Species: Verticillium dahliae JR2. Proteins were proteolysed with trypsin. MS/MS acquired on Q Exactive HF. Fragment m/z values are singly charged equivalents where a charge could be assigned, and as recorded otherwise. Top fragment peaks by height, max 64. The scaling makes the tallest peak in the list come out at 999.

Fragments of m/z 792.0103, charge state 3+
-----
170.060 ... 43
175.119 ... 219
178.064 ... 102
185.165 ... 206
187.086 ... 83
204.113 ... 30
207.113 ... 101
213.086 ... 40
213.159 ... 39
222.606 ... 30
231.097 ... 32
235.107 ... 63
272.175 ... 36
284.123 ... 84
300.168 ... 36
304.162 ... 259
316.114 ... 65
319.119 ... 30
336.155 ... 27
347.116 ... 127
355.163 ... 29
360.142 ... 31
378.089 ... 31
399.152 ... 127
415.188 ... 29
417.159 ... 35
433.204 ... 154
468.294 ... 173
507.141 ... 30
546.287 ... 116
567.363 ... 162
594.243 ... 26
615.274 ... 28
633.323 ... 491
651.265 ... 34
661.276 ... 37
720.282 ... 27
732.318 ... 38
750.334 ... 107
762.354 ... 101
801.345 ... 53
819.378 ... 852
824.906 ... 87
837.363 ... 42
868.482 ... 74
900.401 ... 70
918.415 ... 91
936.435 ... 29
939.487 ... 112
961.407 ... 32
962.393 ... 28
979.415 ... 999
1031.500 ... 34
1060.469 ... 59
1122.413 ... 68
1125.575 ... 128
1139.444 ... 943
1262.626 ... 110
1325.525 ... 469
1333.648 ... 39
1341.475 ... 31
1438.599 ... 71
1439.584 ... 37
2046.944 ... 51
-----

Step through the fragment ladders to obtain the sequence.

Precursor m/z 792.0103, charge 3+, neutral mass 2373.009 Da.

y-ion series, C-terminus onward, starting at 19.018 (water plus a proton):
y1 175.119: +156.101 = R
y2 304.162: +129.043 = E
y3 433.204: +129.042 = E
y4 546.287: +113.083 = L/I
y5 633.323: +87.036 = S
y6 762.354: +129.031 = E
y7 819.378: +57.024 = G
y8 979.415: +160.037 = C(+57.02)
y9 1139.444: +160.029 = C(+57.02)
y10 1325.525: +186.081 = W
y11 1438.599: +113.074 = L/I
Interval from the last y ion to the full peptide (MH+): 935.42 = unidentified residues

The b ladder begins at 1.007 (a proton) and is read from the N-terminus:
b2 235.107: +234.100 = perhaps A + Y, or F + S, or H + P (order unknown)
b3 336.155: +101.048 = T
b5 594.243: +258.088 = tentatively E + E
b6 651.265: +57.022 = G
b7 750.334: +99.069 = V
b8 837.363: +87.029 = S
b9 936.435: +99.072 = V

Putting the steps together: [gap 234.100]T[gap 258.088]GVSVLWC[Carbamidomethyl]C[Carbamidomethyl]GESLEER. This is not a full sequence. L = Leu or Ile.

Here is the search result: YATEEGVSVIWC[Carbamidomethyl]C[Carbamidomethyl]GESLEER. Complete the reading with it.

234.100 Da is YA, whose residues add up to 234.100.
258.088 Da is EE, whose residues add up to 258.085.
Whole peptide: calculated 2373.025 Da, measured 2373.009.

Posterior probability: 90%
Assignments: 175.119: y(1) | 304.162: y(2) | 433.204: y(3) | 546.287: y(4) | 633.323: y(5) | 762.354: y(6) | 819.378: y(7) | 979.415: y(8) | 1139.444: y(9) | 1325.525: y(10) | 1438.599: y(11) | 235.107: b(2) | 336.155: b(3) | 594.243: b(5) | 651.265: b(6) | 750.334: b(7) | 837.363: b(8) | 936.435: b(9) | 415.188: y(3)-18 | 961.407: y(8)-18 | 962.393: y(8)-17 | 1122.413: y(9)-17 | 732.318: b(7)-18 | 918.415: b(9)-18 | 1031.500: b(10)-18 | 207.113: a(2) | 185.165: internal VI-28 | 213.086: internal TE-18 | 213.159: internal VI | 231.097: internal TE | 316.114: internal EEG | 347.116: internal WC[Carbamidomethyl] | 360.142: internal TEE | 378.089: internal C[Carbamidomethyl]C[Carbamidomethyl]G | 417.159: internal TEEG